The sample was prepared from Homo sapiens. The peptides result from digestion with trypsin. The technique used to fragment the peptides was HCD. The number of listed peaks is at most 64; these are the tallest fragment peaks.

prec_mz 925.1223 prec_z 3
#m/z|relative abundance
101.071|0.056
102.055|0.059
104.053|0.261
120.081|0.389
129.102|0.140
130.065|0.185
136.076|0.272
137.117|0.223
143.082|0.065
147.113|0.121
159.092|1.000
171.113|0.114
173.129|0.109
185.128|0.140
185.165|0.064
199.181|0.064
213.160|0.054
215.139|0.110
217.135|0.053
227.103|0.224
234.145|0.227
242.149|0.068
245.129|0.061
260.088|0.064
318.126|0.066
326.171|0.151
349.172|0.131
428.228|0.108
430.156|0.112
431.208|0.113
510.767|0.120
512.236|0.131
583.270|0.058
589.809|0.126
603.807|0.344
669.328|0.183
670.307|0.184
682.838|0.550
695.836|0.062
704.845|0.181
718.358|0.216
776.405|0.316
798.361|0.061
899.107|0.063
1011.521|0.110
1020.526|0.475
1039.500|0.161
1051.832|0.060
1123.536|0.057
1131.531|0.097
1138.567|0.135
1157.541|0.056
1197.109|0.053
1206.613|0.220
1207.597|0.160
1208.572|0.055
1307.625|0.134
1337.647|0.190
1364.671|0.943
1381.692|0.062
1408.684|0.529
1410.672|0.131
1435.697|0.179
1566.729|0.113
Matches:
1) RNTFVGTPFWMAPEVIQQSAYDSK at M+1 [strong, 90%]
Modifications: none
Matched intensity: 78%
Bonds covered: 14 of 23
From protein: Serine/threonine-protein kinase 26 (STK26, Q9P289)
Residues: 176-199
Species: Homo sapiens
Precursor neutral mass: 2772.345 Da (M+1 peak)
Order not shown by the fragments: R1-T7, P8-F9, P13-E14, I16-Q17
Annotation:
- Q immonium, 101.07
- E immonium, 102.06
- M immonium, 104.05
- F immonium, 120.08
- y1-18, 129.10
- Y immonium, 136.08
- y1, 147.11
- W immonium, 159.09
- int VI-28, 185.17
- int VI, 213.16
- int PF-28, 217.14
- int PE, 227.10
- y2, 234.15
- int IQ, 242.15
- int PF, 245.13
- int WM, 318.13
- int PEV, 326.17
- y3, 349.17
- b8-18^2, 428.23
- int PFW, 431.21
- b9^2, 510.77
- y4, 512.24
- y5, 583.27
- b10^2, 603.81
- b11^2, 669.33
- y6, 670.31
- y12^2, 682.84
- b12-18^2, 695.84
- b12^2, 704.85
- y13^2, 718.36
- b7, 776.41
- y7, 798.36
- b9, 1020.53
- y9, 1039.50
- y10, 1138.57
- b10, 1206.61
- b11, 1337.65
- y12, 1364.67
- b12, 1408.68
- y13, 1435.70